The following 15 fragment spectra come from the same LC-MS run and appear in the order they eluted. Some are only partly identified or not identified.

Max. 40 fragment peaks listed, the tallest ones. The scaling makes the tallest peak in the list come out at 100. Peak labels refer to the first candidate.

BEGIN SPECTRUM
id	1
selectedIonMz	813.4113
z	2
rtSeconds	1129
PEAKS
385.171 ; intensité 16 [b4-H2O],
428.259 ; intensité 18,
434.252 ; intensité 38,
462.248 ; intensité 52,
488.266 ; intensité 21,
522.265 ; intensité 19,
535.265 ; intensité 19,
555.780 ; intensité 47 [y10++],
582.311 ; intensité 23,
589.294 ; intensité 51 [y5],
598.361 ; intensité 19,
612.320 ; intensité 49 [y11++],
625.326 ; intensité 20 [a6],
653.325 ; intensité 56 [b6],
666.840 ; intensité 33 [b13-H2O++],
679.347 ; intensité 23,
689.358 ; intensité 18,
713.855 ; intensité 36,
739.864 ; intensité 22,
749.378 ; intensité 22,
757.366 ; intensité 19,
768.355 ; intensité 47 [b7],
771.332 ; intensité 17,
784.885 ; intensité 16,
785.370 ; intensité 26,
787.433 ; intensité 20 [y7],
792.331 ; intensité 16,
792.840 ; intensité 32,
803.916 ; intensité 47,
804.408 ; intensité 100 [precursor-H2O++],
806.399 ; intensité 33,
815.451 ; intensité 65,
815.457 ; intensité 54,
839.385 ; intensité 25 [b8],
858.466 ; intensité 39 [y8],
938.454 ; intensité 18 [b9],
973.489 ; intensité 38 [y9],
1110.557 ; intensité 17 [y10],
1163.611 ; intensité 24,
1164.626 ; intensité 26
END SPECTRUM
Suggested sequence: LSSDLHN(+0.98)AVVAQNEK
Est. probability: 0.99
Alternatives: n/a
Mods: deamidation on N7
Mass error: +1.5 ppm
Order not shown by the fragments: L1-D4, A11-K15

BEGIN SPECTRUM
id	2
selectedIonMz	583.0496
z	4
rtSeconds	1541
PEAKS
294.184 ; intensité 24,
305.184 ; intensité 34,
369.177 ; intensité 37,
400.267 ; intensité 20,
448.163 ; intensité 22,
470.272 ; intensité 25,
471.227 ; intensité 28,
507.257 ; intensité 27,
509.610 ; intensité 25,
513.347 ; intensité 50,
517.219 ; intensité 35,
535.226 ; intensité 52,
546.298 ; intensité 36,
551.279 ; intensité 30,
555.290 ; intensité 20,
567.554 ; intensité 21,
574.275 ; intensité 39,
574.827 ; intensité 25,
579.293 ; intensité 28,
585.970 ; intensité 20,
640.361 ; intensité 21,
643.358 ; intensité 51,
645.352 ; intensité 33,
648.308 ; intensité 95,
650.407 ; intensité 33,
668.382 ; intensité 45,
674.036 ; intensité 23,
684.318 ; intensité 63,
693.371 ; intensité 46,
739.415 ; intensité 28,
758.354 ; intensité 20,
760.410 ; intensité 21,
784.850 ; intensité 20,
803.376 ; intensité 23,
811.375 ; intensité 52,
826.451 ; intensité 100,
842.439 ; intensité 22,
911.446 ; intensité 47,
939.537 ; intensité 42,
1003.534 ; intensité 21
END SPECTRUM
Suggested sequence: unknown

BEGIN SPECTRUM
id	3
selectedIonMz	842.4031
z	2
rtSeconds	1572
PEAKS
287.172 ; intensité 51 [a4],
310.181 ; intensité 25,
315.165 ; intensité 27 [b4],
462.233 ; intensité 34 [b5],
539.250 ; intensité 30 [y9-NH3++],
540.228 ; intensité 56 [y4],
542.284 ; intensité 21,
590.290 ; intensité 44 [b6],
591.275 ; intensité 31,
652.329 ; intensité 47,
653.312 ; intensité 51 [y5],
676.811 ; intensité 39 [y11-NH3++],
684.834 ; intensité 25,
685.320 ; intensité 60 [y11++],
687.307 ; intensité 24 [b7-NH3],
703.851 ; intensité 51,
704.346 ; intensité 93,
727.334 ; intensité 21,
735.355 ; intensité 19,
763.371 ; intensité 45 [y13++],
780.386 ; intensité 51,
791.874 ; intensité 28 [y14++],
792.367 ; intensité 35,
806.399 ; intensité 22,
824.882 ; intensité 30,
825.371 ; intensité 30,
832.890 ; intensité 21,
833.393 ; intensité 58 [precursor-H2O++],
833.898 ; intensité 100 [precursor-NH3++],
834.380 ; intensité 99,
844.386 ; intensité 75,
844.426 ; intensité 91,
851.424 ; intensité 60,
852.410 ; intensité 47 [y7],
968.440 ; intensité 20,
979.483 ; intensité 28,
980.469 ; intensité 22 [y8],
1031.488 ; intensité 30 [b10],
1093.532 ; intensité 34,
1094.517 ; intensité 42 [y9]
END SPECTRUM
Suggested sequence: TGGVFQNQAQIDN(+0.98)YK
Est. probability: 0.45
Alternatives: TGGVFQN(+0.98)QAQIDNYK, 0.30; TGGVFQ(+0.98)NQAQIDNYK, 0.10; TGGVFQNQ(+0.98)AQIDNYK, 0.10

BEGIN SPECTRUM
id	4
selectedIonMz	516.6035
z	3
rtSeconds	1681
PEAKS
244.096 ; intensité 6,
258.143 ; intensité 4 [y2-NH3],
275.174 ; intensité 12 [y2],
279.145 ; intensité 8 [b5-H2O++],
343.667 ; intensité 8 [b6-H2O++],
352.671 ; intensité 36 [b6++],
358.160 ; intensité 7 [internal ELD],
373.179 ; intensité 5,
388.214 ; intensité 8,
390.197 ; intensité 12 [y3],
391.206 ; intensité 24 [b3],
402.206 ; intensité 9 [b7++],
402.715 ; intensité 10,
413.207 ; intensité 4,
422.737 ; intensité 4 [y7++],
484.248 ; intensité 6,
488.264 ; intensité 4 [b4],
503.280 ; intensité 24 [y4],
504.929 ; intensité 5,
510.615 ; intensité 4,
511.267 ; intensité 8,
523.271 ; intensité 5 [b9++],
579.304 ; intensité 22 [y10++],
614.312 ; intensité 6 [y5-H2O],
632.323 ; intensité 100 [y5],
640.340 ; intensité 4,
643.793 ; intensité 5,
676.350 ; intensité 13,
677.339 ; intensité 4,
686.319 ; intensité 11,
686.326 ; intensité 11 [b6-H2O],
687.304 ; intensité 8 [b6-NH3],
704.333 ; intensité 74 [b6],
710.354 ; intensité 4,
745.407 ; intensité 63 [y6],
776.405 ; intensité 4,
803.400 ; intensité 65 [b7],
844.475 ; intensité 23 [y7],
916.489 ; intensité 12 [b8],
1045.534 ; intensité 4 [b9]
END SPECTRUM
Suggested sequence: (+26.02)-INHPSEVLELDQK
Est. probability: 0.75
Alternatives: n/a

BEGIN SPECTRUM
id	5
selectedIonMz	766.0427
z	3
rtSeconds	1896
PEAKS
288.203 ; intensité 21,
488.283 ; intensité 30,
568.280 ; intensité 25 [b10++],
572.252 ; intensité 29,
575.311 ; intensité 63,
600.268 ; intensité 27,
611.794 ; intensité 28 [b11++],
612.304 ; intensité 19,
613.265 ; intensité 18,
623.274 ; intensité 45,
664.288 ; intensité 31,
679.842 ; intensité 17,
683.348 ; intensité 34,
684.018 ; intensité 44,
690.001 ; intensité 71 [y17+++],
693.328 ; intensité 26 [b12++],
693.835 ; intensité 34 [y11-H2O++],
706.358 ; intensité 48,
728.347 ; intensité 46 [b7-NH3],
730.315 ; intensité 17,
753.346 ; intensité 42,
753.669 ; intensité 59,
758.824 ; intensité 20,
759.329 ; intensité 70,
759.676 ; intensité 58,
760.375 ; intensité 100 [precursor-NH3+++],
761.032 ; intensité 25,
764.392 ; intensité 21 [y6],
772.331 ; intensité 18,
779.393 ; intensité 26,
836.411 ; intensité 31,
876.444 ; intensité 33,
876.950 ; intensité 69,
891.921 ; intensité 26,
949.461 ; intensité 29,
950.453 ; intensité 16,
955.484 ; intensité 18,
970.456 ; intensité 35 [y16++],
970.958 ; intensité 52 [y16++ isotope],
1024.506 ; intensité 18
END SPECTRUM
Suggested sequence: IN(+0.98)KGTTEFDKSYFFNVQEK
Est. probability: 0.50
Alternatives: n/a

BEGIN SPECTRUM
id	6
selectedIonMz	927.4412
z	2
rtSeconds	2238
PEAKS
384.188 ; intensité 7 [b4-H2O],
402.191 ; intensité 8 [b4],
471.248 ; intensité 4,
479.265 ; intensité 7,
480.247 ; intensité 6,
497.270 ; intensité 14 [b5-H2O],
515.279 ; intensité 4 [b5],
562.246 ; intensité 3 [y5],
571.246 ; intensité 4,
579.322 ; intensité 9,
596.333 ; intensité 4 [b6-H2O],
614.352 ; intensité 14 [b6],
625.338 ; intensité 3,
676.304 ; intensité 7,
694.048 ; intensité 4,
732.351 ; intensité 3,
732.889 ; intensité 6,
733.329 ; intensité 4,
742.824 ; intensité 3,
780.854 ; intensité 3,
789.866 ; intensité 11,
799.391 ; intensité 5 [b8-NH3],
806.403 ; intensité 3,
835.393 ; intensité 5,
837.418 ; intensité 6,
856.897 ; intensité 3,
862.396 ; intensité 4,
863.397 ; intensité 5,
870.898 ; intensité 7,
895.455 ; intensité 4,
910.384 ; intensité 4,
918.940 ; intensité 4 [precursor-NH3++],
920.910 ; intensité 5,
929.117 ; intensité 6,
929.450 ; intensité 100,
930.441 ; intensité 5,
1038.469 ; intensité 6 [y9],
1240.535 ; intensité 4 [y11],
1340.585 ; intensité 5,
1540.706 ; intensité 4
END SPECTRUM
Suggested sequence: NSLSLVN(+0.98)SISFEDGNEK
Est. probability: 0.85
Alternatives: n/a
Mods: deamidation on N7
Mass error: -0.6 ppm
Protein: TonB-linked outer membrane protein, SusC/RagA family (SAMN02927916_3564, A0ABY0M307)
Position in protein: 360-376
Order not shown by the fragments: N1-S4, N7-S8, I9-E12, D13-K17

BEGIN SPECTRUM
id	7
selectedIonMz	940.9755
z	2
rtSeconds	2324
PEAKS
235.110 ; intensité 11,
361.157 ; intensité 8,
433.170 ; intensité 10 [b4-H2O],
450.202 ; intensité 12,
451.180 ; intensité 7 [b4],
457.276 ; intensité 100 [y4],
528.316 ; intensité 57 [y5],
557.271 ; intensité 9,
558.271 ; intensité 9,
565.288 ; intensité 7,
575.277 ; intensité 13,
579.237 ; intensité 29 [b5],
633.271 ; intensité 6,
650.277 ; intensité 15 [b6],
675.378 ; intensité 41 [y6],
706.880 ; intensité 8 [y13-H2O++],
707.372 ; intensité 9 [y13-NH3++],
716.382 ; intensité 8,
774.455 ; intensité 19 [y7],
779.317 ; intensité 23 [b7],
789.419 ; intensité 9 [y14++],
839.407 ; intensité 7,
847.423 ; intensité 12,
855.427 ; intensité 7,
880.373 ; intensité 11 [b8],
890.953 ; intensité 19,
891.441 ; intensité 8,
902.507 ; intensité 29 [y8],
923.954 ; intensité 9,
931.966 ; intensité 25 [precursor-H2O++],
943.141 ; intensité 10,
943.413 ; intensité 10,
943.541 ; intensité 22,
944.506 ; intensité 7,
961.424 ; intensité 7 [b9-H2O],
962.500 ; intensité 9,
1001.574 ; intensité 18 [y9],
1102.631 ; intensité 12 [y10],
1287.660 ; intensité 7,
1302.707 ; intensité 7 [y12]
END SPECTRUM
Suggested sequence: TSN(+0.98)FQAETVQVFAPVNK
Est. probability: 0.95
Alternatives: n/a
Mods: deamidation on N3
Mass error: +2.6 ppm
Order not shown by the fragments: T1-N3, P14-K17

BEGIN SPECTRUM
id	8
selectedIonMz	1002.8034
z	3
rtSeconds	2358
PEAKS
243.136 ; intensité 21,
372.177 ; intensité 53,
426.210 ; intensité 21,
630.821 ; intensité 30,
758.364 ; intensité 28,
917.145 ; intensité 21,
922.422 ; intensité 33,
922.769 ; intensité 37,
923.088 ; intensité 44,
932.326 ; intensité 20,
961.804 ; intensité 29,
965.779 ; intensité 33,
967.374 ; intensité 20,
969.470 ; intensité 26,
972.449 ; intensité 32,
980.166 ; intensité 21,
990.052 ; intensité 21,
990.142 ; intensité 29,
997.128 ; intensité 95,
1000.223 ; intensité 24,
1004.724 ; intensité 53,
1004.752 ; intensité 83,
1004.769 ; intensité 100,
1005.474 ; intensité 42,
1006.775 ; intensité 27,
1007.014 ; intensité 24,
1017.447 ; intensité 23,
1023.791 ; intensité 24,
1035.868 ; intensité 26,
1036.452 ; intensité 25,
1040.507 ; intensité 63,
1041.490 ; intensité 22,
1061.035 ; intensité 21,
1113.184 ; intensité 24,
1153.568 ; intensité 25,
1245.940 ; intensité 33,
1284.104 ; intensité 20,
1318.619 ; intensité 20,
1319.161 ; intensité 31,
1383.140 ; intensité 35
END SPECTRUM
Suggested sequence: none found

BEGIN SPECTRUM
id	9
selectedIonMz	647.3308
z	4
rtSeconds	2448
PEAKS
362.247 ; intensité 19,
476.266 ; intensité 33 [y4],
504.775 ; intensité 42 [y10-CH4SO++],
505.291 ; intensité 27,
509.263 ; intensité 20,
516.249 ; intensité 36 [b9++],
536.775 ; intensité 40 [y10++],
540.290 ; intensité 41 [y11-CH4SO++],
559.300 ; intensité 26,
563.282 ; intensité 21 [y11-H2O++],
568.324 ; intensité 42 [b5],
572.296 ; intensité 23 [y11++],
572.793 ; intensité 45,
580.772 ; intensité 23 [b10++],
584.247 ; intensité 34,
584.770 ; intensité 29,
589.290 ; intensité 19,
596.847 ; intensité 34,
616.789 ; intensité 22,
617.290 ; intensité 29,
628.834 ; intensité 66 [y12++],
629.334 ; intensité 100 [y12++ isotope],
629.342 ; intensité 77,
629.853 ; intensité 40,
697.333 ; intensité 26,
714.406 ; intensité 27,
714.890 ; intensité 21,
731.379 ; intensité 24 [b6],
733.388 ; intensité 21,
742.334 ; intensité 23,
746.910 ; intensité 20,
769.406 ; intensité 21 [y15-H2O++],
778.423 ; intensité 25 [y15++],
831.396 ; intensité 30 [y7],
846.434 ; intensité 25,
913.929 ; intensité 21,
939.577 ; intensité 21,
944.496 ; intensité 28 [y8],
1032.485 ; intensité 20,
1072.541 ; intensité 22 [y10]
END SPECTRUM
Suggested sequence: GFLHLYN(+0.98)GQEAVLAGALHAM(+15.99)DLTK
Est. probability: 0.80
Alternatives: n/a

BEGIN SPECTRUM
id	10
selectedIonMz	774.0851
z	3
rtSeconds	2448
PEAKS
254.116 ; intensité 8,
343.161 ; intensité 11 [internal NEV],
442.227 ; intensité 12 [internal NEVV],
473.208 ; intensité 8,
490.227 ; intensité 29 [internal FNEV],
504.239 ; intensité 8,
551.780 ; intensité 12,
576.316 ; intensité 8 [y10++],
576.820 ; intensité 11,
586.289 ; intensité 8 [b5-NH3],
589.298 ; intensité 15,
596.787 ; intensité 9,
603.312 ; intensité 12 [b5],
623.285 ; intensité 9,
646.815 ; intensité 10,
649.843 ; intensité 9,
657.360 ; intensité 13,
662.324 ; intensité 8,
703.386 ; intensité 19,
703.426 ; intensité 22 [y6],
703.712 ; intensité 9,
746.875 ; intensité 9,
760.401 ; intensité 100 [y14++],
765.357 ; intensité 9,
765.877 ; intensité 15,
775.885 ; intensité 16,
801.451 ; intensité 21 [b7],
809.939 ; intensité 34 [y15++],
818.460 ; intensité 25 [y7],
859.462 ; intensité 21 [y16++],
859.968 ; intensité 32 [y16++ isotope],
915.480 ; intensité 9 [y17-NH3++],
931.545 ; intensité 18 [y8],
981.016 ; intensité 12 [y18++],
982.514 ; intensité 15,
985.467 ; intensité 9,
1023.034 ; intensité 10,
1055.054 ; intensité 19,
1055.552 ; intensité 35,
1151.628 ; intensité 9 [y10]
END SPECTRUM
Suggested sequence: VLFNEVVPEAAGYIN(+0.98)DVLTKK
Est. probability: 0.90
Alternatives: n/a
Mods: deamidation on N15
Mass error: -1.2 ppm
Protein: DNA-directed RNA polymerase subunit beta' (rpoC, A0A444W0W1)
Position in protein: 620-640
Order not shown by the fragments: V1-F3, N4-E5, P8-A11, G12-Y13, D16-K21

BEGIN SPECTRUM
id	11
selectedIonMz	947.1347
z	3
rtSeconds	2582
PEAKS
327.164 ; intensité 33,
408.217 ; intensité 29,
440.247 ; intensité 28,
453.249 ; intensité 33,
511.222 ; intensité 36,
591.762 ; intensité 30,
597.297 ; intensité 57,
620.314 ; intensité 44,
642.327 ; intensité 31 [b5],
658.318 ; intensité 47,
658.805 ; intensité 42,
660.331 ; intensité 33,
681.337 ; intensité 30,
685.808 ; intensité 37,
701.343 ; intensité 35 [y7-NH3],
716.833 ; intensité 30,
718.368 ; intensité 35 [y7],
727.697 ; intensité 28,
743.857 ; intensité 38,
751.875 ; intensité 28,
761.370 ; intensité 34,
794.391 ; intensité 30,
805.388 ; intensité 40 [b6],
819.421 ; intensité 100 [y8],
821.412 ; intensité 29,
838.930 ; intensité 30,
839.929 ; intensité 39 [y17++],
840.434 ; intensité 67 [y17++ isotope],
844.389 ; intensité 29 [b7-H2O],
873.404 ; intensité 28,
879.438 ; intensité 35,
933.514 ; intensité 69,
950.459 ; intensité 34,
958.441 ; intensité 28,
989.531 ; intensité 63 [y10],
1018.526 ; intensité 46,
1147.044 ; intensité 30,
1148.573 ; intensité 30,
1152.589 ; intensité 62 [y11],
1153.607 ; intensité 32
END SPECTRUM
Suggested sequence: FFSFLYGQGNPGAVTTYGLTAN(+0.98)GNLTK
Est. probability: 0.70
Alternatives: FFSFLYGQGNPGAVTTYGLTANGN(+0.98)LTK, 0.20

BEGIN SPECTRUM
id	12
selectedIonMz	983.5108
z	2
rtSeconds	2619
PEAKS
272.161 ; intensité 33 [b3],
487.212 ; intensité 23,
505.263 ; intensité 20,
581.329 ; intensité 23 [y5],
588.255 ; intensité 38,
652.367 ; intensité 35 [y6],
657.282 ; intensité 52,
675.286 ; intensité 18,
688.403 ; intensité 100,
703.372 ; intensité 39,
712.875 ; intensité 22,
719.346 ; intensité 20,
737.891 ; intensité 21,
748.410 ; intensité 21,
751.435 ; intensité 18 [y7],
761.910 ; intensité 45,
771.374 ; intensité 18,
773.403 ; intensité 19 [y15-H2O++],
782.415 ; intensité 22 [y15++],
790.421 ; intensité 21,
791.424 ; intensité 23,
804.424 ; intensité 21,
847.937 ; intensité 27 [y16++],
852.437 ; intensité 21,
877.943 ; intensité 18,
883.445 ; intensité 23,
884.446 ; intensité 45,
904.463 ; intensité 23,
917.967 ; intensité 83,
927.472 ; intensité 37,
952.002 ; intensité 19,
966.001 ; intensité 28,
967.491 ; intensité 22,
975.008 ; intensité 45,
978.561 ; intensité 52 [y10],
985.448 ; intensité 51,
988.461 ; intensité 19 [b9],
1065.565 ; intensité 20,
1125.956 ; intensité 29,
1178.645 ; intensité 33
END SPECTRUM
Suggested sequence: SAIMQ(+0.98)WGNVGGLVAGLYTK
Est. probability: 0.35
Alternatives: SAIMQWGN(+0.98)VGGLVAGLYTK, 0.35

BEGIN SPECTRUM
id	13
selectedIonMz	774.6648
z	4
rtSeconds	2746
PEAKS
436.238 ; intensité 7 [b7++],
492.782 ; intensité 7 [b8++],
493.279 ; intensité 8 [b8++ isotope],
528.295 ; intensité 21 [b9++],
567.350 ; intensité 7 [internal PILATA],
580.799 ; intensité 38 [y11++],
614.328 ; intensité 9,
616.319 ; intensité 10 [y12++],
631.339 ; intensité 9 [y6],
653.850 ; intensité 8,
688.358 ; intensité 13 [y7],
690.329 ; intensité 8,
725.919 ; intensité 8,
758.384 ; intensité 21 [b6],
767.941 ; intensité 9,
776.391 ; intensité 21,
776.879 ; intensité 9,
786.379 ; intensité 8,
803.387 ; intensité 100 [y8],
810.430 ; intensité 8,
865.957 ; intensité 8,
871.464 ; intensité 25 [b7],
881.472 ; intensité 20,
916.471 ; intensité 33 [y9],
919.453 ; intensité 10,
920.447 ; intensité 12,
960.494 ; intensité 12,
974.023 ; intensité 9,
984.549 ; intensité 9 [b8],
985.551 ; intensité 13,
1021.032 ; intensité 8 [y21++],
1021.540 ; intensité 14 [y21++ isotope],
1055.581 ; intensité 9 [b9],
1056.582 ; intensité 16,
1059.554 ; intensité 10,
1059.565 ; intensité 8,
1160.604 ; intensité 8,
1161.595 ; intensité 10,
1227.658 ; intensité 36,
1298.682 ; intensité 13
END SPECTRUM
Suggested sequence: TNKDWLILAPILATAGADAPFIN(+0.98)GGDVVNK
Est. probability: 0.90
Alternatives: n/a
Mods: deamidation on N23
Mass error: -1.2 ppm
Order not shown by the fragments: T1-L6, P10-D18, P20-F21, G25-K30

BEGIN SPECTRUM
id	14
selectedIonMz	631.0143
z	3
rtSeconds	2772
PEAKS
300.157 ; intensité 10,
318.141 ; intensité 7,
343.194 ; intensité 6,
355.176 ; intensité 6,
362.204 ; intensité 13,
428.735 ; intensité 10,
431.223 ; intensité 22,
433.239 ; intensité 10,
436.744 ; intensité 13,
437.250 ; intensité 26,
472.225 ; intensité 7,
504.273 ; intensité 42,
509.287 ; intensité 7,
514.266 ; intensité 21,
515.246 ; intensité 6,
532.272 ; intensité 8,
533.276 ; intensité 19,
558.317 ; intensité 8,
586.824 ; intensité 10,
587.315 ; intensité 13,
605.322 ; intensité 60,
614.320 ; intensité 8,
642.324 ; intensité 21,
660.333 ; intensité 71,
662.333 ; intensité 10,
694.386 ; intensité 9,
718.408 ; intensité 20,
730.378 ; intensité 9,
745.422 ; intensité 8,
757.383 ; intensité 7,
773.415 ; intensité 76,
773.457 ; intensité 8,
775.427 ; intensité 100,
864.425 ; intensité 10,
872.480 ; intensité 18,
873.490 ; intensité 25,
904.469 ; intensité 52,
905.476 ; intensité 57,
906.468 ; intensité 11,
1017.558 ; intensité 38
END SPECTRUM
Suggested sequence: no confident match

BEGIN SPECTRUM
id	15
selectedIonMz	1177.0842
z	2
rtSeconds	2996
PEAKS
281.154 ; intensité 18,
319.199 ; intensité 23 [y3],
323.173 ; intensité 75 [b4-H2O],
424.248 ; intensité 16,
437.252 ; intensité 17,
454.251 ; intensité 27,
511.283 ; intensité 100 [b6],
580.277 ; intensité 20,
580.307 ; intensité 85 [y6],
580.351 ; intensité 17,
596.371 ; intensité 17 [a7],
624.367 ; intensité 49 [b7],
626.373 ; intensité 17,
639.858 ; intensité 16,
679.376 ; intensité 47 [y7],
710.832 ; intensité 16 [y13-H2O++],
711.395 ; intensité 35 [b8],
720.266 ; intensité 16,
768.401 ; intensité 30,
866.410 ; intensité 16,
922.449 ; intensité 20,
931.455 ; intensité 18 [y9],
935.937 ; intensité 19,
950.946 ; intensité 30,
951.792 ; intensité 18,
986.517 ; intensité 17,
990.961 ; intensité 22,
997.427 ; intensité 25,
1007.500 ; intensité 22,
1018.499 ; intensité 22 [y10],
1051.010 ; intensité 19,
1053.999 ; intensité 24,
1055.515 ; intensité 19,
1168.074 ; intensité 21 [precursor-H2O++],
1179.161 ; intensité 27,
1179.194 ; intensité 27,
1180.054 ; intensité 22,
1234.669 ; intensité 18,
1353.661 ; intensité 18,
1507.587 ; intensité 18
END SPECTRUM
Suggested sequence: (+26.02)-GGLSLGLSGFSFWSHDVGGFATK
Est. probability: 0.40
Alternatives: n/a

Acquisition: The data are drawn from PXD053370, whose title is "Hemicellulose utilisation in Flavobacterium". The sample analysed here came from Flavobacterium sp. F52. Sample conditions: strain: DSM2064 (UW101); material: whole cells; medium: minimal A medium with xyloglucan. Digestion protease: trypsin. Spectra were acquired on Orbitrap Fusion.